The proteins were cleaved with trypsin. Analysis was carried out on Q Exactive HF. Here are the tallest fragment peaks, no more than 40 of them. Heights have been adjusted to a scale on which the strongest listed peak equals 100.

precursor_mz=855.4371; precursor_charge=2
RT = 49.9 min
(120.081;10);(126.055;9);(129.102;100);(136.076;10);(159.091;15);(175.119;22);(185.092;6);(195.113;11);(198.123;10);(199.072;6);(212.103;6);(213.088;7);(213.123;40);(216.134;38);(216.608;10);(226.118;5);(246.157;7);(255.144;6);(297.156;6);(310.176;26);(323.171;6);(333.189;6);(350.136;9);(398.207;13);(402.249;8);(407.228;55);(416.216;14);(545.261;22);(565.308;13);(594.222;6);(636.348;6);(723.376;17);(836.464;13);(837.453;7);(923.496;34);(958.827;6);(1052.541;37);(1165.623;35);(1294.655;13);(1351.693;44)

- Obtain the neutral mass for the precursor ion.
  Evaluating 2 × (m/z − 1.00728) gives 1708.860 Da.

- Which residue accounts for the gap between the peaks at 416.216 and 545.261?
  The peaks are 129.045 apart, matching glutamate (E) with residue mass 129.043.

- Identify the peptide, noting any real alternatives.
  [Acetyl]-TSKGEIESLSAYGVAR
Posterior probability: 0.98

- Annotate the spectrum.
  136.076 is imm Y | 175.119 is y1 | 198.123 is internal-SK-H2O | 213.088 is b2-H2O | 216.134 is internal-SK | 246.157 is y2 | 398.207 is b4-H2O | 402.249 is y4 | 416.216 is b4 | 545.261 is b5 | 565.308 is y5 | 636.348 is y6 | 723.376 is y7 | 836.464 is y8 | 923.496 is y9 | 1052.541 is y10 | 1165.623 is y11 | 1294.655 is y12 | 1351.693 is y13

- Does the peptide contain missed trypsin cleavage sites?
  1 (after K3).

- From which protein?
  Probable phosphoketolase 1 (IFM46972_01347, A0A8H3N5T7, Aspergillus udagawae), residues 2 to 17; the same sequence is also encoded elsewhere (other genes: 6).

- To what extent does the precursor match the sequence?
  Expected m/z 855.4389; deviation -2.1 ppm.